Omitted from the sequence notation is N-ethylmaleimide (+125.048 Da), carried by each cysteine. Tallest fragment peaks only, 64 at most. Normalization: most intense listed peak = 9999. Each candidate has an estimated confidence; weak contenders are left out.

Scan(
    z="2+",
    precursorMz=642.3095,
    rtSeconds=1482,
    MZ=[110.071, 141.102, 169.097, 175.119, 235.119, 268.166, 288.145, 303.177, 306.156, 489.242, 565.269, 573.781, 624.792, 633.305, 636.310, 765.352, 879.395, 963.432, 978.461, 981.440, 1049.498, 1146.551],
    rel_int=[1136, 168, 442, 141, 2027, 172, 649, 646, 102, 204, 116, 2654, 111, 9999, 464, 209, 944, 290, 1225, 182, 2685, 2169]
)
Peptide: HPAVNEFGEQR (prob. 99%)
Modified residues: none; Formula: C55H82N18O18; Matched intensity: 100%; Cleavages seen: 9 of 10; Species: Rhodotorula toruloides; Order not fixed by the main ion series: G8-E9
Identified fragments: [(110.071, "imm(H)"), (141.102, "internal PA-CO"), (169.097, "internal PA"), (175.119, "y1"), (235.119, "b2"), (268.166, "internal PAV"), (288.145, "b3-H2O"), (303.177, "y2"), (306.156, "b3"), (489.242, "y4"), (565.269, "y10-NH3²⁺"), (573.781, "y10²⁺"), (633.305, "precursor-H2O²⁺"), (636.310, "y5"), (765.352, "y6"), (879.395, "y7"), (963.432, "b9-H2O"), (978.461, "y8"), (981.440, "b9"), (1049.498, "y9"), (1146.551, "y10")]

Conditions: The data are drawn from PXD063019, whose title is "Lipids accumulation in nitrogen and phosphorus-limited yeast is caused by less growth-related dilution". The study's record names Yarrowia lipolytica and Rhodotorula toruloides. Conditions of this sample: strain: IFO0880; material: cells; method: label-free data-dependent acquisition, Orbitrap Fusion Lumos. Proteins were cut into peptides with trypsin. Fragmentation mode: HCD.